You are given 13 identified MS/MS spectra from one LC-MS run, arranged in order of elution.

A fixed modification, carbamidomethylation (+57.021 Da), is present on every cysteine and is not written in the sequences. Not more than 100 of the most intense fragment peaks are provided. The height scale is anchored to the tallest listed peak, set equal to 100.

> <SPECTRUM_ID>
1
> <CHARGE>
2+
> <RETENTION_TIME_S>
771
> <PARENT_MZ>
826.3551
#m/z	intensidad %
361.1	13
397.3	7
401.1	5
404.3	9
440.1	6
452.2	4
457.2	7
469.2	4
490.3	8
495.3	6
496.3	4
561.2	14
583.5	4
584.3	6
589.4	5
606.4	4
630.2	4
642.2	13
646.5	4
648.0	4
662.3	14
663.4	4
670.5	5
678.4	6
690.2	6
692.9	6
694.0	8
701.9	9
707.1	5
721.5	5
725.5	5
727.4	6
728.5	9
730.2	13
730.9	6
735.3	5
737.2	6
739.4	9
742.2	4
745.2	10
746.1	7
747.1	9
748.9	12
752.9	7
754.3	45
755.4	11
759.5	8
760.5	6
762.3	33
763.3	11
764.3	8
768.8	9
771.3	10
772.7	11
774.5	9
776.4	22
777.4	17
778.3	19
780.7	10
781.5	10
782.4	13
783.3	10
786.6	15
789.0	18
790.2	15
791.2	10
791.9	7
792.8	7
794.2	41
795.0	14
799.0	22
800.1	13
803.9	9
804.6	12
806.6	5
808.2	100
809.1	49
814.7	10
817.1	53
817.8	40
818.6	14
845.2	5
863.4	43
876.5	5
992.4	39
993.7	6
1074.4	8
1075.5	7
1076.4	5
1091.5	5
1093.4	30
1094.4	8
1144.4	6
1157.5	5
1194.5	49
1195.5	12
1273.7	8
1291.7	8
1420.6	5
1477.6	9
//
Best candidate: SGPSETTESNTAEGER (prob. 99%)
Modified residues: none; Intensity explained: 32%
Ion assignments: 361.1 (y3), 490.3 (y4), 561.2 (y5), 662.3 (y6), 776.4 (y7), 863.4 (y8), 992.4 (y9), 1093.4 (y10), 1194.5 (y11), 754.3 (y14(2+)), 1091.5 (b11), 1477.6 (b15), 440.1 (b5-H2O), 642.2 (b7-H2O), 771.3 (b8-H2O), 1074.4 (b11-NH3), 1144.4 (b12-H2O), 817.1 (prec-H2O(2+)), 663.4 (y6 M+1), 1094.4 (y10 M+1), 1195.5 (y11 M+1)

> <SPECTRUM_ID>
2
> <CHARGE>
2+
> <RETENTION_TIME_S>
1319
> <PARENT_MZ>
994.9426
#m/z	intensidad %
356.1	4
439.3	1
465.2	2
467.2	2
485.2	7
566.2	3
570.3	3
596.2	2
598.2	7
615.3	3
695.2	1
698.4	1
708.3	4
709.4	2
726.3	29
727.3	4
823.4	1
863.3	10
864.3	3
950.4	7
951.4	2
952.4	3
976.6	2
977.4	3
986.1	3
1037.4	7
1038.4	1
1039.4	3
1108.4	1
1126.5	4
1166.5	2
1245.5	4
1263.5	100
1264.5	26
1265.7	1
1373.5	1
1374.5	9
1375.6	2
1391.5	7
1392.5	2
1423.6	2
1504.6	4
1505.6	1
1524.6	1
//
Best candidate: PEEELQPESSPAETSACK (prob. 99%)
Modified residues: only the fixed ones; Intensity explained: 94%
Ion assignments: 465.2 (y4), 566.2 (y5), 695.2 (y6), 863.3 (y8), 950.4 (y9), 1037.4 (y10), 1263.5 (y12), 1391.5 (y13), 1504.6 (y14), 356.1 (b3), 485.2 (b4), 598.2 (b5), 726.3 (b6), 823.4 (b7), 952.4 (b8), 1039.4 (b9), 1126.5 (b10), 1423.6 (b13), 1524.6 (b14), 1245.5 (y12-H2O), 1373.5 (y13-H2O), 1374.5 (y13-NH3), 467.2 (b4-H2O), 708.3 (b6-H2O), 1108.4 (b10-H2O), 570.3 (a5), 986.1 (prec-H2O(2+)), 727.3 (b6 M+1), 864.3 (y8 M+1), 951.4 (y9 M+1), 1038.4 (y10 M+1), 1264.5 (y12 M+1), 1375.6 (y13-NH3 M+1), 1392.5 (y13 M+1), 1505.6 (y14 M+1)

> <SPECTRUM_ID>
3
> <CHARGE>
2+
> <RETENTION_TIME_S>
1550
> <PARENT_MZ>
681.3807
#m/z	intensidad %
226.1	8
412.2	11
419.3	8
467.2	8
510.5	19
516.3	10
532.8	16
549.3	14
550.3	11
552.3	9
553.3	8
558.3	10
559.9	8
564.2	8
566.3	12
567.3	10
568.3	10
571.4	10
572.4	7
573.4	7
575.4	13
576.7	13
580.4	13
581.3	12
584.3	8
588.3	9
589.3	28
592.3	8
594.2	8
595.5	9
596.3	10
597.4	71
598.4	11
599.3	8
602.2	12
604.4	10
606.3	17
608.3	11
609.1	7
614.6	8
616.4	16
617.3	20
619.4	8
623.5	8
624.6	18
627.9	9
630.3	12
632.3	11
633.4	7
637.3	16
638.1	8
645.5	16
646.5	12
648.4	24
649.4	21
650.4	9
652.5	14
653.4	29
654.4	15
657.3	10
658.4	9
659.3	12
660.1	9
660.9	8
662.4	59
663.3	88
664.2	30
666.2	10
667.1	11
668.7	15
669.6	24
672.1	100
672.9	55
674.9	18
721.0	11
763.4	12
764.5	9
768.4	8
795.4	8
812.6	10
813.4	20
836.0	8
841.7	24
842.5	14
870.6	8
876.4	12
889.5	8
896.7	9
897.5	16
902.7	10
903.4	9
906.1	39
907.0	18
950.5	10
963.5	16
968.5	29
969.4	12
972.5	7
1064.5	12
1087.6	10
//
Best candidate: ALLTSLDVHHQK (prob. 99%)
Modified residues: none; Intensity explained: 17%
Ion assignments: 412.2 (y3), 549.3 (y4), 648.4 (y5), 763.4 (y6), 876.4 (y7), 963.5 (y8), 1064.5 (y9), 813.4 (b8), 950.5 (b9), 1087.6 (b10), 630.3 (y5-H2O), 795.4 (b8-H2O), 672.1 (prec-H2O(2+))

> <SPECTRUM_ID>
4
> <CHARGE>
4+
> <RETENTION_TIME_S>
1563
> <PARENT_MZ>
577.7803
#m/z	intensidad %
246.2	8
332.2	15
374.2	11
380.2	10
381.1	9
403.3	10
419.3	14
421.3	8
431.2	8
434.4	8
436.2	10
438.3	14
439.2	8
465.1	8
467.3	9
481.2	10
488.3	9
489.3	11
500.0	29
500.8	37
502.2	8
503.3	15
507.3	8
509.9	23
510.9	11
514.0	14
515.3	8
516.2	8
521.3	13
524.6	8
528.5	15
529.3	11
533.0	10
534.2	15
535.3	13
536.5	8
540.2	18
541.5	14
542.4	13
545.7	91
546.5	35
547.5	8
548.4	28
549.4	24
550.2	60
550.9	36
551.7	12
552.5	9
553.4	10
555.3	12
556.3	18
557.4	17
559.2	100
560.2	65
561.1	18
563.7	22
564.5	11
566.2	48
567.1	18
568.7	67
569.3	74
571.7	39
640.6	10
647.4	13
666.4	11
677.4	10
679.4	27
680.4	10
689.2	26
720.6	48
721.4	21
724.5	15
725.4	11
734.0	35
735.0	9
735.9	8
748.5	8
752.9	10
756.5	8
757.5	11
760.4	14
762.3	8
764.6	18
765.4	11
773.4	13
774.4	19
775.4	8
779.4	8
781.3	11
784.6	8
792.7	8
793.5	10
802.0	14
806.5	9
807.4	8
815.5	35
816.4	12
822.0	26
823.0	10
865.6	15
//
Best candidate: RYVCSN(+0.98)SFSHNLYLQGHPK (prob. 95%)
Modified residues: deamidation on N6; Intensity explained: 16%
Ion assignments: 438.3 (y4), 566.2 (y5), 679.4 (y6), 647.4 (y11(2+)), 764.6 (y13(2+)), 822.0 (y14(2+)), 865.6 (y15(2+)), 419.3 (b3), 666.4 (b5), 781.3 (b6), 677.4 (b11(2+)), 734.0 (b12(2+)), 815.5 (b13(2+)), 567.1 (y5 M+1), 680.4 (y6 M+1)

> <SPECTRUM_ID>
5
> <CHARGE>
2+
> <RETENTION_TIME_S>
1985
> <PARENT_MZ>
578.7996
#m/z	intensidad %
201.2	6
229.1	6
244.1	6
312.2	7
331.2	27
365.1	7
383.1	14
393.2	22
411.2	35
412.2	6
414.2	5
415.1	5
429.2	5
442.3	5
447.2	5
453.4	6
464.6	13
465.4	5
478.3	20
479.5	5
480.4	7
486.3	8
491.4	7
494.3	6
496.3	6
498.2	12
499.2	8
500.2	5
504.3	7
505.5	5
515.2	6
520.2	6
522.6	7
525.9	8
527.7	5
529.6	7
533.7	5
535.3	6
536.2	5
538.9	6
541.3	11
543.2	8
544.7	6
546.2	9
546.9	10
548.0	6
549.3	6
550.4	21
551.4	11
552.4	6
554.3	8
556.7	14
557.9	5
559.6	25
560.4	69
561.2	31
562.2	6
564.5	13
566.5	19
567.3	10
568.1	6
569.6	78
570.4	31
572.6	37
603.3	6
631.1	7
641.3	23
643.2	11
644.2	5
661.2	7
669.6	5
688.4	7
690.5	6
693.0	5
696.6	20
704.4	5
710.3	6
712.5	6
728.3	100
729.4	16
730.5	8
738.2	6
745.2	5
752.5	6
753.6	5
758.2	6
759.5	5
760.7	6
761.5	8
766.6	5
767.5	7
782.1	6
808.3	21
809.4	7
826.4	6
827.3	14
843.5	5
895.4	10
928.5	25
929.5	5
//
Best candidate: EVTVSYFSPK (prob. 99%)
Modified residues: none; Intensity explained: 37%
Ion assignments: 244.1 (y2), 331.2 (y3), 478.3 (y4), 641.3 (y5), 728.3 (y6), 827.3 (y7), 928.5 (y8), 229.1 (b2), 429.2 (b4), 826.4 (b7), 710.3 (y6-H2O), 312.2 (b3-H2O), 411.2 (b4-H2O), 498.2 (b5-H2O), 808.3 (b7-H2O), 895.4 (b8-H2O), 201.2 (a2), 569.6 (prec-H2O(2+)), 412.2 (b4-H2O M+1), 479.5 (y4 M+1), 729.4 (y6 M+1), 929.5 (y8 M+1)

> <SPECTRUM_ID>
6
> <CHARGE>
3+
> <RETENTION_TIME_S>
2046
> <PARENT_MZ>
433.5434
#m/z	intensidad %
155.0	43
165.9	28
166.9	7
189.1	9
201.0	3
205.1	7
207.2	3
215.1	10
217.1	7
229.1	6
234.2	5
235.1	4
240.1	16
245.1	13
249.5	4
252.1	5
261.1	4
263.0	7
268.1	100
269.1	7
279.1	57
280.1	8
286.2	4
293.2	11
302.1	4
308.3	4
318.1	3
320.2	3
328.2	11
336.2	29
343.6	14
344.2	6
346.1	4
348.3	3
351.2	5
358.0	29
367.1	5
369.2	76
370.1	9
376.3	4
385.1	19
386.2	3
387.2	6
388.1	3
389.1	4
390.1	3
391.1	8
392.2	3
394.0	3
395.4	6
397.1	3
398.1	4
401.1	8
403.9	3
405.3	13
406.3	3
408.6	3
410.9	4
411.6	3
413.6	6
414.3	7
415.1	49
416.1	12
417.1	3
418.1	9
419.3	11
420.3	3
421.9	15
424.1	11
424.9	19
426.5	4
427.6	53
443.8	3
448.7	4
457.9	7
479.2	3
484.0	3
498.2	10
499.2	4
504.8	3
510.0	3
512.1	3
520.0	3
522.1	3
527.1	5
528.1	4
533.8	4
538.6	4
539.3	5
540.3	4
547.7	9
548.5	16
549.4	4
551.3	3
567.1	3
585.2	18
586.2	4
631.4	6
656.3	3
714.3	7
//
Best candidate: GFKYFASLDNH (prob. 98%)
Modified residues: none; Intensity explained: 17%
Ion assignments: 385.1 (y3), 498.2 (y4), 585.2 (y5), 293.2 (y5(2+)), 656.3 (y6), 547.7 (y9(2+)), 205.1 (b2), 714.3 (b6), 358.0 (b6(2+)), 401.1 (b7(2+)), 427.6 (prec-H2O(3+)), 386.2 (y3 M+1), 586.2 (y5 M+1)

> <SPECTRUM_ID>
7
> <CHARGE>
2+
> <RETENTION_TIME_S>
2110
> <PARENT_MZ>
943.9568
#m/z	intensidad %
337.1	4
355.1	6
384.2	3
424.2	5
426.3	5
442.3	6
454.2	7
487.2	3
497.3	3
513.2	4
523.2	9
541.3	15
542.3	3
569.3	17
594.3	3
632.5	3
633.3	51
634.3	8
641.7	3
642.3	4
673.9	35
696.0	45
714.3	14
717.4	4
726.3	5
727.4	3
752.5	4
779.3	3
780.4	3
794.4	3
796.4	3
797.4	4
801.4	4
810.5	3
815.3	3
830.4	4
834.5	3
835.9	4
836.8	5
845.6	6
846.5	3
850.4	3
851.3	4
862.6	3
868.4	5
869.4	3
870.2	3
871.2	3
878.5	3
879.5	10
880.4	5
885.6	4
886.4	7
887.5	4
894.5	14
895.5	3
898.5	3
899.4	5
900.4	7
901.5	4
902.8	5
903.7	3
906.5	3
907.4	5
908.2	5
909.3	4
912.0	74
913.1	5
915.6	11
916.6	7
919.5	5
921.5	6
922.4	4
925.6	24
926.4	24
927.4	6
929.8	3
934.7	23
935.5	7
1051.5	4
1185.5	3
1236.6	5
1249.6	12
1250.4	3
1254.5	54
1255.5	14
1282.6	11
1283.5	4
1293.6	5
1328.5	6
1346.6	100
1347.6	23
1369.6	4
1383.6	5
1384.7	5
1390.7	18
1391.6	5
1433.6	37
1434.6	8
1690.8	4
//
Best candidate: VPAWSPPTTTTDPM(+15.99)LEK (prob. 90%)
Modified residues: oxidation on M14; Intensity explained: 46%
Ion assignments: 633.3 (y5), 1051.5 (y9), 1249.6 (y11), 1346.6 (y12), 673.9 (y12(2+)), 1433.6 (y13), 1690.8 (y15), 894.5 (y16(2+)), 454.2 (b4), 541.3 (b5), 1254.5 (b12), 1328.5 (y12-H2O), 523.2 (b5-H2O), 919.5 (b9-H2O), 1236.6 (b12-H2O), 426.3 (a4), 513.2 (a5), 934.7 (prec-H2O(2+)), 542.3 (b5 M+1), 634.3 (y5 M+1), 1250.4 (y11 M+1), 1255.5 (b12 M+1), 1347.6 (y12 M+1), 1434.6 (y13 M+1)

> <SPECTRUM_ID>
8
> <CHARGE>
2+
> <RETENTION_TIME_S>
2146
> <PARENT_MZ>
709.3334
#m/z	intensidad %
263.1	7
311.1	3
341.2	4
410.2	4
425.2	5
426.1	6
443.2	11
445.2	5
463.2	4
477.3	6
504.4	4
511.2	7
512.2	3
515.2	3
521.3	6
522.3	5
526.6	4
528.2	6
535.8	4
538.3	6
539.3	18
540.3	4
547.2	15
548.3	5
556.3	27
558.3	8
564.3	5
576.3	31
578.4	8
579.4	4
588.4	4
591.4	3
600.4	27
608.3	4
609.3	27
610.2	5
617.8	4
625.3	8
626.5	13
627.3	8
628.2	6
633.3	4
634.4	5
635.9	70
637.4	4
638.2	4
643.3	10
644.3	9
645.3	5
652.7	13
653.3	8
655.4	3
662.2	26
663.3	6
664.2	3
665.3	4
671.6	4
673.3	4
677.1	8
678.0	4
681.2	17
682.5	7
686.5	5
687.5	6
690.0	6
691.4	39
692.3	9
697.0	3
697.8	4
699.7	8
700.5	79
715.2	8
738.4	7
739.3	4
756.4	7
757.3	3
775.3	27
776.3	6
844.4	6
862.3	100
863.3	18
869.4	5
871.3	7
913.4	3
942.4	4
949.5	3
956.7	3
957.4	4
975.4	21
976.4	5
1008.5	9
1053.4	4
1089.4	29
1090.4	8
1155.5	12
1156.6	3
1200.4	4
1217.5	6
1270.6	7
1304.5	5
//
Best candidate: LSQNLSLDHFDE (prob. 99%)
Modified residues: none; Intensity explained: 65%
Ion assignments: 263.1 (y2), 410.2 (y3), 547.2 (y4), 662.2 (y5), 775.3 (y6), 862.3 (y7), 975.4 (y8), 1089.4 (y9), 1217.5 (y10), 609.3 (y10(2+)), 1304.5 (y11), 652.7 (y11(2+)), 443.2 (b4), 556.3 (b5), 643.3 (b6), 756.4 (b7), 871.3 (b8), 1008.5 (b9), 1155.5 (b10), 1270.6 (b11), 635.9 (b11(2+)), 844.4 (y7-H2O), 957.4 (y8-H2O), 1200.4 (y10-NH3), 600.4 (y10-H2O(2+)), 311.1 (b3-H2O), 425.2 (b4-H2O), 426.1 (b4-NH3), 538.3 (b5-H2O), 539.3 (b5-NH3), 625.3 (b6-H2O), 738.4 (b7-H2O), 528.2 (a5), 700.5 (prec-H2O(2+)), 540.3 (b5-NH3 M+1), 548.3 (y4 M+1), 663.3 (y5 M+1), 776.3 (y6 M+1), 863.3 (y7 M+1), 976.4 (y8 M+1), 1090.4 (y9 M+1), 1156.6 (b10 M+1)

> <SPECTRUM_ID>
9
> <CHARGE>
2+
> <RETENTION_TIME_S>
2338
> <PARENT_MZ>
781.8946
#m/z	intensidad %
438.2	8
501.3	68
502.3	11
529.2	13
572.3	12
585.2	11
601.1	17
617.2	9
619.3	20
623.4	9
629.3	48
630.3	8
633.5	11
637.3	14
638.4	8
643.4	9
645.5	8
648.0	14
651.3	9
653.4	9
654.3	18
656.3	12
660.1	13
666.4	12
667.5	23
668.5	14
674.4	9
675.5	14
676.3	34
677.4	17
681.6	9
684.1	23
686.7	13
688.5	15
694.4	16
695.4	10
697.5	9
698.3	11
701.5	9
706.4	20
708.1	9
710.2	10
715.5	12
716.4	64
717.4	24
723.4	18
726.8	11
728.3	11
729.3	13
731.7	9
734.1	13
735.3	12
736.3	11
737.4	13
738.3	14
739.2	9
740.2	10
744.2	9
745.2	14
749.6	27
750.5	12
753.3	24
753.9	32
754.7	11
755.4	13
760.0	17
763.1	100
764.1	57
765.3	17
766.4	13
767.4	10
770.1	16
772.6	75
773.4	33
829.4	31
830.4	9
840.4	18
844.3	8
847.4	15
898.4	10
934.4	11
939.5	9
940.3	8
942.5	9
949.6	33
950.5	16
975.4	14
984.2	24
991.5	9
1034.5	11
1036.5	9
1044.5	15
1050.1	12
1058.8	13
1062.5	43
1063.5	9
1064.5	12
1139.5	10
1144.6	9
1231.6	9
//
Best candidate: MSLSSDILSGAPTAGR (prob. 99%)
Modified residues: none; Intensity explained: 28%
Ion assignments: 501.3 (y5), 572.3 (y6), 629.3 (y7), 716.4 (y8), 829.4 (y9), 942.5 (y10), 1144.6 (y12), 1231.6 (y13), 847.4 (b8), 934.4 (b9), 991.5 (b10), 1062.5 (b11), 698.3 (y8-H2O), 1044.5 (b11-H2O), 772.6 (prec-H2O(2+)), 502.3 (y5 M+1), 630.3 (y7 M+1), 717.4 (y8 M+1), 830.4 (y9 M+1), 1063.5 (b11 M+1)

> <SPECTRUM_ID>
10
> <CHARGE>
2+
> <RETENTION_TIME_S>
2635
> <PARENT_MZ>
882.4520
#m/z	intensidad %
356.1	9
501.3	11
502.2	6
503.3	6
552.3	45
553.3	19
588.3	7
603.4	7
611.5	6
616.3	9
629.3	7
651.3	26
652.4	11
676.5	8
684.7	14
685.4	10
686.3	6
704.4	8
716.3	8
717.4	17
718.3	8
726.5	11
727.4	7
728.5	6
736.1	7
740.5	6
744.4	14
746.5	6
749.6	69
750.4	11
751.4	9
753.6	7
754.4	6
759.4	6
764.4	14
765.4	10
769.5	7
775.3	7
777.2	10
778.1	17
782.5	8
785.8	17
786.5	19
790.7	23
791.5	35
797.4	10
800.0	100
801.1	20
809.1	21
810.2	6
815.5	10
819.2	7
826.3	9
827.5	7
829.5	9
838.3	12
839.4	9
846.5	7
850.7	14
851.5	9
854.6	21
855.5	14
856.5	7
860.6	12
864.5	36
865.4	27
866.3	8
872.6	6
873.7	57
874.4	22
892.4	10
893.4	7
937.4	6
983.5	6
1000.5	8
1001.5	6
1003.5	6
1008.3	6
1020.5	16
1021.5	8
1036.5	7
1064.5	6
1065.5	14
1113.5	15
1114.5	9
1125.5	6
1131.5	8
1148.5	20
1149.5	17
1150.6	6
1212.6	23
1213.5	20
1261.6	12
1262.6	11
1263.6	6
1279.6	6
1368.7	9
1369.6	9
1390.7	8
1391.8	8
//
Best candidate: FPEEIQQQIVRETF (prob. 99%)
Modified residues: none; Intensity explained: 49%
Ion assignments: 552.3 (y4), 651.3 (y5), 764.4 (y6), 892.4 (y7), 1020.5 (y8), 1148.5 (y9), 1261.6 (y10), 1390.7 (y11), 809.1 (y13(2+)), 503.3 (b4), 616.3 (b5), 744.4 (b6), 1000.5 (b8), 1113.5 (b9), 1212.6 (b10), 1368.7 (b11), 749.6 (b12(2+)), 1003.5 (y8-NH3), 1131.5 (y9-NH3), 356.1 (b3-H2O), 983.5 (b8-NH3), 588.3 (a5), 716.3 (a6), 800.0 (b13(2+) or y13-H2O(2+)), 873.7 (prec-H2O(2+)), 553.3 (y4 M+1), 652.4 (y5 M+1), 893.4 (y7 M+1), 1001.5 (b8 M+1), 1021.5 (y8 M+1), 1114.5 (b9 M+1), 1149.5 (y9 M+1), 1213.5 (b10 M+1), 1262.6 (y10 M+1), 1369.6 (b11 M+1), 1391.8 (y11 M+1)

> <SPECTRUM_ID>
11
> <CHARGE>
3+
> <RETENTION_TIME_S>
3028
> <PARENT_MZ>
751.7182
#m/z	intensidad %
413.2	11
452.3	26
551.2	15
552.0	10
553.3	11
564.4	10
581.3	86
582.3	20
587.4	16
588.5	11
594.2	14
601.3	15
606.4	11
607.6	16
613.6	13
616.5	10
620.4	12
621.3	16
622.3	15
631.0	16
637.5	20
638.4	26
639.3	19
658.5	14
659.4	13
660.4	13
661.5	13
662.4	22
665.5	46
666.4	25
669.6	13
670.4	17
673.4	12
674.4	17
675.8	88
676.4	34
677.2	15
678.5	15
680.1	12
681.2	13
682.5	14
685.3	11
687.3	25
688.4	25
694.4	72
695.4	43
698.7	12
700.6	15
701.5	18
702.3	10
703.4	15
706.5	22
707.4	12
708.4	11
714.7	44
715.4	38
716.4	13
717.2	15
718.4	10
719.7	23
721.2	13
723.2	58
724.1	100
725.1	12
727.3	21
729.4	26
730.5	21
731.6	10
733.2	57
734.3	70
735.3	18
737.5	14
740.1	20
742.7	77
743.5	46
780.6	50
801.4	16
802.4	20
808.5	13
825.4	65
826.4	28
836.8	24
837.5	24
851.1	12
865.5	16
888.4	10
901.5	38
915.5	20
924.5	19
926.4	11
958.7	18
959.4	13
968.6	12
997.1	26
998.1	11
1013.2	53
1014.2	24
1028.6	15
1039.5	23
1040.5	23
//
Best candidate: LDPVQKALYWDVMLENYR (prob. 98%)
Modified residues: none; Intensity explained: 31%
Ion assignments: 452.3 (y3), 581.3 (y4), 694.4 (y5), 825.4 (y6), 924.5 (y7), 1039.5 (y8), 613.6 (y9(2+)), 851.1 (y13(2+)), 1013.2 (y16(2+)), 675.8 (y16(3+)), 553.3 (b5), 865.5 (b8), 1028.6 (b9), 665.5 (b11(2+)), 780.6 (b13(2+)), 901.5 (b15(2+)), 958.7 (b16(2+)), 582.3 (y4 M+1), 695.4 (y5 M+1), 826.4 (y6 M+1)

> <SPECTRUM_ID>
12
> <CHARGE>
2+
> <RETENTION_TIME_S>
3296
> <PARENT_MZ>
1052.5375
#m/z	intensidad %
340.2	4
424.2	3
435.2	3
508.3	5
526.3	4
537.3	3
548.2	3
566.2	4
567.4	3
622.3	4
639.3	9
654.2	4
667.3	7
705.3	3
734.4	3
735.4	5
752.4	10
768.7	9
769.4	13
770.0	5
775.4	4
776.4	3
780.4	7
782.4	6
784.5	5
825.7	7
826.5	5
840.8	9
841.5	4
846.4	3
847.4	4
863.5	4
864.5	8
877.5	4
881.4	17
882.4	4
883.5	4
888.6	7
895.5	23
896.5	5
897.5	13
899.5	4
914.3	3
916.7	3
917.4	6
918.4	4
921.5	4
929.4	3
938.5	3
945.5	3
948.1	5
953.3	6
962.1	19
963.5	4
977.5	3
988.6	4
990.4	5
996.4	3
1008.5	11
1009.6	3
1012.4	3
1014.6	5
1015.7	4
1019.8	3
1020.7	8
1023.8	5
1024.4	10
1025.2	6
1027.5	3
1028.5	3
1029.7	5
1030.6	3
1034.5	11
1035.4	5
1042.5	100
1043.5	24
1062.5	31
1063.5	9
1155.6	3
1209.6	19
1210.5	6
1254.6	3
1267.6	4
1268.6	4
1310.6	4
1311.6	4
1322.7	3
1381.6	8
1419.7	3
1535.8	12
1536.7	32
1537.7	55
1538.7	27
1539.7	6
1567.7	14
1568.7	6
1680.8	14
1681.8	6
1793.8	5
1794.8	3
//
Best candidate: FDIYDKLFPQNSVIIEY (prob. 99%)
Modified residues: none; Intensity explained: 40%
Ion assignments: 424.2 (y3), 537.3 (y4), 1062.5 (y9), 1209.6 (y10), 1322.7 (y11), 921.5 (y15(2+)), 654.2 (b5), 782.4 (b6), 895.5 (b7), 1042.5 (b8), 1267.6 (b10), 1381.6 (b11), 1567.7 (b13), 1680.8 (b14), 1793.8 (b15), 897.5 (b15(2+)), 962.1 (b16(2+)), 705.3 (y6-H2O), 877.5 (b7-H2O), 1024.4 (b8-H2O), 896.5 (b7 M+1), 1063.5 (y9 M+1), 1210.5 (y10 M+1), 1268.6 (b10 M+1), 1568.7 (b13 M+1), 1681.8 (b14 M+1), 1794.8 (b15 M+1)

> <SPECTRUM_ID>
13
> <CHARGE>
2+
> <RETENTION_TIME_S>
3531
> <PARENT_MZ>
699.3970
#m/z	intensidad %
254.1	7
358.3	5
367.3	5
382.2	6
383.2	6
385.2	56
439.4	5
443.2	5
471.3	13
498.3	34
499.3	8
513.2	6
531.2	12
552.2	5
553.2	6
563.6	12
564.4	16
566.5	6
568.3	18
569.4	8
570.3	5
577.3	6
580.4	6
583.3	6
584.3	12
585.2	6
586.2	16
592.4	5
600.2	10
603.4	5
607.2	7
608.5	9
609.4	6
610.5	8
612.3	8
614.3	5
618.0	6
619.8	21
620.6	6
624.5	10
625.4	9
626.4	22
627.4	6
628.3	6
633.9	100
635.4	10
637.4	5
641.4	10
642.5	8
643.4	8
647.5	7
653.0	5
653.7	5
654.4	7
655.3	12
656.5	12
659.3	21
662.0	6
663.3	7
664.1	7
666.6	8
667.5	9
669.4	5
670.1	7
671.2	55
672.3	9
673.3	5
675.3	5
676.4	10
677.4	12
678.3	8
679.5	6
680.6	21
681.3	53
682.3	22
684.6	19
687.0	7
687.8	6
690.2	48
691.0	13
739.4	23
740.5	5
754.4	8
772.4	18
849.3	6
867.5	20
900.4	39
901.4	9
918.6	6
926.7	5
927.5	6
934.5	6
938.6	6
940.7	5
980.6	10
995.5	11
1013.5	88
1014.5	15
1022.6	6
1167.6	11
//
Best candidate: MSAGALGALQLPGVL (prob. 99%)
Modified residues: none; Intensity explained: 36%
Ion assignments: 385.2 (y4), 498.3 (y5), 626.4 (y6), 739.4 (y7), 867.5 (y9), 980.6 (y10), 531.2 (b6), 659.3 (b8), 772.4 (b9), 900.4 (b10), 1013.5 (b11), 1167.6 (b13), 367.3 (y4-H2O), 513.2 (b6-H2O), 754.4 (b9-H2O), 995.5 (b11-H2O), 690.2 (prec-H2O(2+)), 499.3 (y5 M+1), 627.4 (y6 M+1), 740.5 (y7 M+1), 901.4 (b10 M+1), 1014.5 (b11 M+1)

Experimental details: Experimental condition: run type: standard; material: synthetic tryptic peptide pool. Instrument used: Orbitrap Fusion ETD. Fragmentation used: CID. MS2 resolution: low (0.5 m/z tolerance). The peptides are synthetic standards.